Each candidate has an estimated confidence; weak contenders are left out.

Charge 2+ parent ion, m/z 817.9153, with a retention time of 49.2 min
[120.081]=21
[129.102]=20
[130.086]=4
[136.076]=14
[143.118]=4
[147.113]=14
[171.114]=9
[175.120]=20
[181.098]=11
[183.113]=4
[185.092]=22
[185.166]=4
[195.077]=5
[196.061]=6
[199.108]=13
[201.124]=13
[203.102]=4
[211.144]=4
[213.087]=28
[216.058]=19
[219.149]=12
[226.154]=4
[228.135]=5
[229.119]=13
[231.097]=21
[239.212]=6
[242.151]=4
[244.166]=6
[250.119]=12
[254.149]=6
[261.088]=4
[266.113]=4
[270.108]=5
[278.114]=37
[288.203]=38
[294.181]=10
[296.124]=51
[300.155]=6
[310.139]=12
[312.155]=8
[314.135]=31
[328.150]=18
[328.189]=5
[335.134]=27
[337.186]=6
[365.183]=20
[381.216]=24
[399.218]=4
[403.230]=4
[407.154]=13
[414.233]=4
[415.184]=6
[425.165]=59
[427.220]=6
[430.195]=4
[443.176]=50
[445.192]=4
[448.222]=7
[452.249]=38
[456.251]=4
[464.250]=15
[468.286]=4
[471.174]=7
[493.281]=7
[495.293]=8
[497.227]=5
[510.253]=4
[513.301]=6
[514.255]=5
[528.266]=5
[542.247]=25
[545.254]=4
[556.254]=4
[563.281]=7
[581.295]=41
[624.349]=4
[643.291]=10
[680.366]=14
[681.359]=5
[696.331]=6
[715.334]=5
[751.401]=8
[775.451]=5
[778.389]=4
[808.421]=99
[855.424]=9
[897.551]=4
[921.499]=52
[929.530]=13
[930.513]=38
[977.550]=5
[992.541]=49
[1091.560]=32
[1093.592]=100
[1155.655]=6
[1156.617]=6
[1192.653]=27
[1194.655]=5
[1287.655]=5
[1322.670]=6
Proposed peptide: DPTEVTAIGAVEASFK (0.99)
Modified residues: none
Molecular formula: C72H115N17O26
Precursor mass error: -2.4 ppm
Share of listed intensity explained: 65%
Bond coverage: 14 of 15
Source protein: Pyruvate kinase PKLR (Pklr, P53657)
Position in protein: 450-465
Taxon: Mus musculus
Residues whose order the peaks leave open: D1-P2
Matched peaks: 147.113 [y1], 294.181 [y2], 381.216 [y3], 452.249 [y4], 581.295 [y5], 680.366 [y6], 751.401 [y7], 808.421 [y8], 921.499 [y9], 992.541 [y10], 1093.592 [y11], 1192.653 [y12], 213.087 [b2], 314.135 [b3], 443.176 [b4], 542.247 [b5], 643.291 [b6], 129.102 [y1-H2O], 130.086 [y1-NH3], 563.281 [y5-H2O], 195.077 [b2-H2O], 296.124 [b3-H2O], 425.165 [b4-H2O], 696.331 [b7-H2O], 185.092 [a2], 415.184 [a4], 143.118 [internal IG-CO], 171.114 [internal IG], 181.098 [internal PT-H2O], 183.113 [internal VT-H2O], 199.108 [internal PT], 201.124 [internal VT], 203.102 [internal TE-CO], 228.135 [internal GAV], 229.119 [internal EV], 231.097 [internal TE], 242.151 [internal AIG], 300.155 [internal AVE], 310.139 [internal PTE-H2O], 328.150 [internal PTE], 427.220 [internal PTEV], 528.266 [internal PTEVT], 120.081 [Imm-F]

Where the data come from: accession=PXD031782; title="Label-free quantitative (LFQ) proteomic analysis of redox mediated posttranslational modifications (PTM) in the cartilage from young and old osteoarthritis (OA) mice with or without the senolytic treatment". The sample was taken from Mus musculus. The sample: strain: C57BL/6; material: knee joint cartilage; health: osteoarthritis (anterior cruciate ligament transection). The digesting enzyme was trypsin. MS instrument: Q Exactive HF.